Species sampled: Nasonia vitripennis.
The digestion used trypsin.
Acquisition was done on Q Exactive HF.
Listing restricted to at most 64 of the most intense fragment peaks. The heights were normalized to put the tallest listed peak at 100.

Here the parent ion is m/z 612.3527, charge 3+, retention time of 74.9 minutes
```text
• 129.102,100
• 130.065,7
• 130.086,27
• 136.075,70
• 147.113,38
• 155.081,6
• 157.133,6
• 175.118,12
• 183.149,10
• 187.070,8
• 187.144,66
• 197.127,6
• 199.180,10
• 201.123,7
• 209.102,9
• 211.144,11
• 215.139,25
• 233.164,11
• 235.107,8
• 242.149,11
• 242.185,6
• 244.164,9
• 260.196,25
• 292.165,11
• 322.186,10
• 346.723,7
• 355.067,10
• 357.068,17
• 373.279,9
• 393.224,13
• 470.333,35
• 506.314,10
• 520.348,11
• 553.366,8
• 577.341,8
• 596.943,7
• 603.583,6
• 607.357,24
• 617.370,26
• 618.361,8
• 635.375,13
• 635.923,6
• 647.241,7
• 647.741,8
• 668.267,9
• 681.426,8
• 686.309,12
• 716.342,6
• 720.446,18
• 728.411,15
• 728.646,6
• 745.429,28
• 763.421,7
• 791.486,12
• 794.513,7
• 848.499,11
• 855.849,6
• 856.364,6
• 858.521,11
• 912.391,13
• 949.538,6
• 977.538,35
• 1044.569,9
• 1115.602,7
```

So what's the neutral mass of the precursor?
1834.036 Da, which is the difference m/z − 1.00728 multiplied by 3.

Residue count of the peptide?
Number of residues: 17.

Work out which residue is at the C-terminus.
Lysine, written K.

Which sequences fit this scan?
TLLAHAIAGELQM(ox)PLLK
Est. probability: 0.99
Runners-up: none

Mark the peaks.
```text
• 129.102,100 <y1-H2O>
• 130.065,7 <none>
• 130.086,27 <y1-NH3>
• 136.075,70 <none>
• 147.113,38 <y1>
• 155.081,6 <none>
• 157.133,6 <none>
• 175.118,12 <none>
• 183.149,10 <int(PL-CO)>
• 187.070,8 <int(GE)>
• 187.144,66 <y3^2>
• 197.127,6 <b2-H2O>
• 199.180,10 <none>
• 201.123,7 <none>
• 209.102,9 <int(AH)>
• 211.144,11 <int(PL)>
• 215.139,25 <b2>
• 233.164,11 <none>
• 235.107,8 <none>
• 242.149,11 <int(LQ)>
• 242.185,6 <y2-H2O>
• 244.164,9 <none>
• 260.196,25 <y2>
• 292.165,11 <none>
• 322.186,10 <int(LAH)>
• 346.723,7 <none>
• 355.067,10 <none>
• 357.068,17 <none>
• 373.279,9 <y3>
• 393.224,13 <int(LAHA)>
• 470.333,35 <y4>
• 506.314,10 <none>
• 520.348,11 <none>
• 553.366,8 <y5-CH4SO>
• 577.341,8 <none>
• 596.943,7 <none>
• 603.583,6 <none>
• 607.357,24 <b6>
• 617.370,26 <y5>
• 618.361,8 <none>
• 635.375,13 <none>
• 635.923,6 <none>
• 647.241,7 <none>
• 647.741,8 <none>
• 668.267,9 <none>
• 681.426,8 <y6-CH4SO>
• 686.309,12 <none>
• 716.342,6 <none>
• 720.446,18 <b7>
• 728.411,15 <y6-NH3>
• 728.646,6 <none>
• 745.429,28 <y6>
• 763.421,7 <none>
• 791.486,12 <b8>
• 794.513,7 <y7-CH4SO>
• 848.499,11 <b9>
• 855.849,6 <none>
• 856.364,6 <none>
• 858.521,11 <y7>
• 912.391,13 <none>
• 949.538,6 <none>
• 977.538,35 <b10>
• 1044.569,9 <y9>
• 1115.602,7 <y10>
```

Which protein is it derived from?
AAA+ ATPase domain-containing protein (A0A7M7QEI5), residues 324 to 340 (shared; other genes: 4).